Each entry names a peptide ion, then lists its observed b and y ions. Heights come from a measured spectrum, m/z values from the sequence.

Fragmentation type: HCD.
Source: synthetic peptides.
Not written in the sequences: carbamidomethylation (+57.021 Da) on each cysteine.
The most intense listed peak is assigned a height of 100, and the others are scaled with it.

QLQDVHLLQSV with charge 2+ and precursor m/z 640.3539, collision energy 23
	118.086;18 <y1>
	205.118;100 <y2>
	242.150;44 <b2>
	333.177;39 <y3>
	370.208;9 <b3>
	417.727;3 <b7(2+)>
	446.261;9 <y4>
	474.269;9 <b8(2+)>
	485.235;7 <b4>
	519.783;7 <y9(2+)>
	538.298;61 <b9(2+)>
	559.345;5 <y5>
	576.325;4 <y10(2+)>
	581.814;39 <b10(2+)>
	584.304;5 <b5>
	696.404;24 <y6>
	721.363;8 <b6>
	795.472;10 <y7>
	834.447;16 <b7>
	910.499;21 <y8>
	947.531;29 <b8>
	1038.558;35 <y9>
	1075.589;19 <b9>
	1151.642;3 <y10>

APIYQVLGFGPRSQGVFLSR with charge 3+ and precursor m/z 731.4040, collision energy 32
	169.097;100 <b2>
	175.119;35 <y1>
	282.181;40 <b3>
	375.235;3 <y3>
	445.245;14 <b4>
	522.303;5 <y4>
	525.296;4 <y9(2+)>
	573.303;18 <b5>
	602.333;16 <y11(2+)>
	672.372;10 <b6>
	675.867;9 <y12(2+)>
	678.393;4 <y6>
	704.378;40 <y13(2+)>
	760.920;51 <y14(2+)>
	786.420;5 <b15(2+)>
	810.454;48 <y15(2+)>
	874.484;62 <y16(2+)>
	893.484;7 <y8>
	909.489;5 <b17(2+)>
	956.015;93 <y17(2+)>
	1012.557;41 <y18(2+)>
	1049.585;9 <y9>

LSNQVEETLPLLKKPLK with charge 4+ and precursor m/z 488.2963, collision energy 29
	147.113;6 <y1>
	201.123;8 <b2>
	260.197;1 <y2>
	312.892;2 <y8(3+)>
	315.166;8 <b3>
	357.250;14 <y3>
	363.765;1 <y6(2+)>
	384.269;1 <y10(3+)>
	420.307;3 <y7(2+)>
	443.225;96 <b4>
	468.834;100 <y8(2+)>
	485.345;9 <y4>
	525.376;21 <y9(2+)>
	542.293;29 <b5>
	575.900;40 <y10(2+)>
	613.440;9 <y5>
	640.421;92 <y11(2+)>
	671.336;7 <b6>
	704.942;82 <y12(2+)>
	726.524;12 <y6>
	754.477;5 <y13(2+)>
	800.378;1 <b7>
	818.506;1 <y14(2+)>
	839.608;4 <y7>
	901.426;1 <b8>
	936.660;44 <y8>
	1049.745;2 <y9>
	1150.792;1 <y10>